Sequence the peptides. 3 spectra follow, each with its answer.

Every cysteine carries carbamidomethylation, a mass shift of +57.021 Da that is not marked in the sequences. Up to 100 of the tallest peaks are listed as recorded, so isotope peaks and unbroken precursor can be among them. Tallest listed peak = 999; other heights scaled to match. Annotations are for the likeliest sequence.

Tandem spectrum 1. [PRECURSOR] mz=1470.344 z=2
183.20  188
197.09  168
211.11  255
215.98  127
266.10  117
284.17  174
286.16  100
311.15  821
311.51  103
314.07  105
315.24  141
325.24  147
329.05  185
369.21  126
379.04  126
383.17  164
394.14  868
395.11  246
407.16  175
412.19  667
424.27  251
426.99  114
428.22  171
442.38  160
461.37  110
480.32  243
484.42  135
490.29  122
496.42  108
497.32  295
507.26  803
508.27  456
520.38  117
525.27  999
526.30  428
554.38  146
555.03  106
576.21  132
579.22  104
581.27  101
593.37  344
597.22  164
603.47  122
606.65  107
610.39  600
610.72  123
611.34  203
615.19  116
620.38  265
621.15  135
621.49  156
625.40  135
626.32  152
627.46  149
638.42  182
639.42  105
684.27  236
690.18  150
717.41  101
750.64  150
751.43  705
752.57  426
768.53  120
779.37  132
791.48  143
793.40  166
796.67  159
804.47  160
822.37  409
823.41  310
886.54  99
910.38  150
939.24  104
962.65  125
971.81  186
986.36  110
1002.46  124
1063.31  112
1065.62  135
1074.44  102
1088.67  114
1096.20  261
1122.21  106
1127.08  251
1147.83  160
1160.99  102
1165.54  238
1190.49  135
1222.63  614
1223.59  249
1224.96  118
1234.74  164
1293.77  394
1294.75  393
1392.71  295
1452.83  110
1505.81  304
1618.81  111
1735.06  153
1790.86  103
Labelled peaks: b_2 = 211.11, b_4-NH3 = 407.16, b_4 = 424.27, a_5 = 497.32, b_5-H2O = 507.26, b_5 = 525.27, b_5 isotope = 526.30, y_5 = 597.22, a_6 = 610.39, b_6-H2O = 620.38, b_6 = 638.42, b_7-H2O = 717.41, y_7 = 751.43, y_7 isotope = 752.57, y_8-H2O or b_8-H2O = 804.47, b_8 or y_8 = 822.37, b_10-H2O = 1002.46, y_11 = 1165.54, y_12 = 1222.63, y_12 isotope = 1223.59, y_13 = 1293.77, y_13 isotope = 1294.75, y_14 = 1392.71, y_15 = 1505.81, y_16 or a_16 = 1618.81, y_18 = 1790.86
Putative IDs:
#1 IPVNTLPSVVEGDLLVAGTEIAPGIVIPR - 99%

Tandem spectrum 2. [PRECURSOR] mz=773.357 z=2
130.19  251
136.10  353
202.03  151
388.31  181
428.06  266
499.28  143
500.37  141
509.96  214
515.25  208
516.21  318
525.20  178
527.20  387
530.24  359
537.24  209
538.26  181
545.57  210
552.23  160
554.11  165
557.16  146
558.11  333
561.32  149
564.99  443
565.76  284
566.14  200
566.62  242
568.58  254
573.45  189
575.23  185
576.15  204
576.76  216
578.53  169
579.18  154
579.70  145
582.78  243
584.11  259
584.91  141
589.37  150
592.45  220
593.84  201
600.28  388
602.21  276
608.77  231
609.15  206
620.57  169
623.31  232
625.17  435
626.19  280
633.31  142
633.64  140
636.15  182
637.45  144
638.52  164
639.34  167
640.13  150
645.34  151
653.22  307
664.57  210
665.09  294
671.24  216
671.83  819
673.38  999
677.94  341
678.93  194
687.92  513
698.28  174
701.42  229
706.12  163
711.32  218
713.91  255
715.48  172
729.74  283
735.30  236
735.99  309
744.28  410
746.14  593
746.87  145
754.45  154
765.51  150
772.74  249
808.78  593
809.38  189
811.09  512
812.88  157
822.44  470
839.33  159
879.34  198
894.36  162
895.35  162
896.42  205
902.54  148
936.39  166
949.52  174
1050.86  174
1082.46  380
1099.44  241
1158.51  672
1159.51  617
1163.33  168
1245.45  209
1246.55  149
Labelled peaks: imm Y = 136.10, y_4 = 388.31, y_5 = 516.21, y_11++ = 623.31, y_6 = 653.22, y_12++ = 687.92, y_7 = 839.33, y_8 = 896.42, y_10 = 1082.46, b_11 = 1158.51, b_11 isotope = 1159.51, y_11 = 1245.45, y_11 isotope = 1246.55
Putative IDs:
#1 GGGEYGEGWHQAGIK - 99%

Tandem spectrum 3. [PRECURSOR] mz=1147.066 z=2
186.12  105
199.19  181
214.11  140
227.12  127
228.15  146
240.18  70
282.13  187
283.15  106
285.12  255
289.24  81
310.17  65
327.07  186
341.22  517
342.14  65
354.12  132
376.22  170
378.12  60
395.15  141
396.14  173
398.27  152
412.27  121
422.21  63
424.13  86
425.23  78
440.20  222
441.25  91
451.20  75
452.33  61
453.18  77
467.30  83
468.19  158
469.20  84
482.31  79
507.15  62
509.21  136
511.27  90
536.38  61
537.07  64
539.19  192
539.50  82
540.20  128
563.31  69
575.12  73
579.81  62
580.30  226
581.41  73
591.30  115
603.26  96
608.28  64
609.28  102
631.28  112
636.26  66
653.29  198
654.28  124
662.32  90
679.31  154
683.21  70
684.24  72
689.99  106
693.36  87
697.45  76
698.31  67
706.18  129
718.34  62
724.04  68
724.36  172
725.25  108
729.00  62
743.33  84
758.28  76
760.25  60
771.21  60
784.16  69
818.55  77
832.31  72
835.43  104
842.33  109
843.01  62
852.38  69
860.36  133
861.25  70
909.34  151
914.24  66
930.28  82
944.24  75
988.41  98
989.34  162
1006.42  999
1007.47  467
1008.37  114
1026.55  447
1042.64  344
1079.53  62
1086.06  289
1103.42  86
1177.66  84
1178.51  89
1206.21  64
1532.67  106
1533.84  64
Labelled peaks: a_2 = 199.19, b_2 = 227.12, y_3 = 289.24, b_3 = 341.22, y_4 = 376.22, a_4 = 412.27, b_4-H2O = 422.21, b_4 = 440.20, b_4 isotope = 441.25, b_5 = 511.27, y_5 = 539.19, b_6-H2O = 580.30, y_6-NH3 = 636.26, y_6 = 653.29, b_7-H2O = 679.31, b_7 = 697.45, y_7 = 724.36, y_8-NH3 = 835.43, y_8 = 852.38, y_9 = 909.34, y_10-H2O = 988.41, y_10-NH3 = 989.34, y_10 = 1006.42, y_10 isotope = 1007.47, y_11-NH3 = 1103.42, y_12 = 1177.66
Putative IDs:
#1 IINVASVSGQM(+15.99)GNPGQANYSAAK - 99%

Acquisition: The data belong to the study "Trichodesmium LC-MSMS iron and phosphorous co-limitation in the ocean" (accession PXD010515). The sample under study is from Trichodesmium erythraeum IMS101. Sample conditions: strain: IMS101. For digestion, trypsin was used. Analysis was carried out on Orbitrap Fusion. Expect fragment mass errors of up to 0.5 m/z.